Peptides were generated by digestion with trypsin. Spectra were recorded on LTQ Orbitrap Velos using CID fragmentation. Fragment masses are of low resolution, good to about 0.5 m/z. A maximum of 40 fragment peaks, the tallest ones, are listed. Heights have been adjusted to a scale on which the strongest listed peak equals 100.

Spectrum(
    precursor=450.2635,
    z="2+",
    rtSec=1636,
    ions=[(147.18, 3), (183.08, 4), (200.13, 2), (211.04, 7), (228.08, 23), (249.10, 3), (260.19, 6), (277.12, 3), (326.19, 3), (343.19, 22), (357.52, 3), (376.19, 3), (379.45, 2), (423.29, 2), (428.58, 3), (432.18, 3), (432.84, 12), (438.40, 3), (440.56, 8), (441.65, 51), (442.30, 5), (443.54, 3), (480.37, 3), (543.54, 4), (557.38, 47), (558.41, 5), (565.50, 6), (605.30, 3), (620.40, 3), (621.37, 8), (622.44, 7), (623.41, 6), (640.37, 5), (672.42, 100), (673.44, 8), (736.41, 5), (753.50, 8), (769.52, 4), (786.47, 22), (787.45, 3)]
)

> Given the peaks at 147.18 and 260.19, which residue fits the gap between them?
Spacing 113.01 -> leucine or isoleucine (L/I), residue mass 113.08.

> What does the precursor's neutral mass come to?
Using (m/z − 1.00728) × 2, the mass is 898.512 Da.

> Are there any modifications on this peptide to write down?
Nope.

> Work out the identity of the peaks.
{"147.18": "y1", "260.19": "y2", "557.38": "y5", "672.42": "y6", "786.47": "y7", "228.08": "b2", "343.19": "b3", "640.37": "b6", "753.50": "b7", "442.30": "y4-H2O", "769.52": "y7-NH3", "211.04": "b2-NH3", "326.19": "b3-NH3", "423.29": "b4-NH3", "736.41": "b7-NH3", "200.13": "a2", "441.65": "precursor-H2O++", "558.41": "y5 isotope", "673.44": "y6 isotope", "787.45": "y7 isotope"}

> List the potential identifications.
LNDPSIIK
Reliability: confident

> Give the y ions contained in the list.
y1, y2, y5, y6 and y7.

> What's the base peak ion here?
The peak at m/z 672.42 comes from y6, that is, the last 6 residues (DPSIIK), charge 1+.